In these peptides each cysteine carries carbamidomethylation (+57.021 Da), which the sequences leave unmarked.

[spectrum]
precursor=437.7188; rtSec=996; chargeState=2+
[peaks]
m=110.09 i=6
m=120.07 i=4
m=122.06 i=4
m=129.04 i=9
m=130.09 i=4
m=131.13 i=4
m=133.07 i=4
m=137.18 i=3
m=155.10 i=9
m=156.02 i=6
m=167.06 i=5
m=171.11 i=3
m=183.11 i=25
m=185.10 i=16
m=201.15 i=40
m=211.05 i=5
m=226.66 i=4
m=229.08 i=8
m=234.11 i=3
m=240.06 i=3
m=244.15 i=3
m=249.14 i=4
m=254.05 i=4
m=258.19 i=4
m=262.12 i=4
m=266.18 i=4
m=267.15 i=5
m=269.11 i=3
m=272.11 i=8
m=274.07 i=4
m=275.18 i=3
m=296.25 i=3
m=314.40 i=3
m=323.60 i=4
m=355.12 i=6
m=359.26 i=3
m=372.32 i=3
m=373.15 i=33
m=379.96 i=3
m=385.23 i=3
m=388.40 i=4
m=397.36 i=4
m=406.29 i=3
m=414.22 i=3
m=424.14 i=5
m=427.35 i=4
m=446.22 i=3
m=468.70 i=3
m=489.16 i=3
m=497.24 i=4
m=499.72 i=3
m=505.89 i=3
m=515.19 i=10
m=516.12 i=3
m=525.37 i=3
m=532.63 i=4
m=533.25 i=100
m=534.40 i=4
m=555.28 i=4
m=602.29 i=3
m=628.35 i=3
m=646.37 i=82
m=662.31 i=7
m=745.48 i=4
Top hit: EVICTSR(+10.01)
P(correct): 99%
Other contenders: none found
Mass error: -2.7 ppm | Cleavages seen: 5 of 6 | Species: Homo sapiens | Measured neutral mass: 873.423 Da
Fragment assignments: 167.06 -> y1-H2O, 185.10 -> y1, 201.15 -> a2, 211.05 -> b2-H2O, 229.08 -> b2, 272.11 -> y2, 355.12 -> y3-H2O, 373.15 -> y3, 515.19 -> y4-H2O, 533.25 -> y4, 534.40 -> y4 iso1, 628.35 -> y5-H2O, 646.37 -> y5

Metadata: The sample analysed here came from Homo sapiens. The sample: strain: HEK293 Flp-In T-REx; material: whole cell lysate; medium: SILAC DMEM high glucose with 10% dialyzed FBS; time: 72 h after siRNA transfection; silac mix: TRABD siRNA versus non-targeting siRNA. Protein cleavage by trypsin. Instrument = Orbitrap Ascend; fragmentation = HCD. Fragment m/z values are accurate only to about 0.5.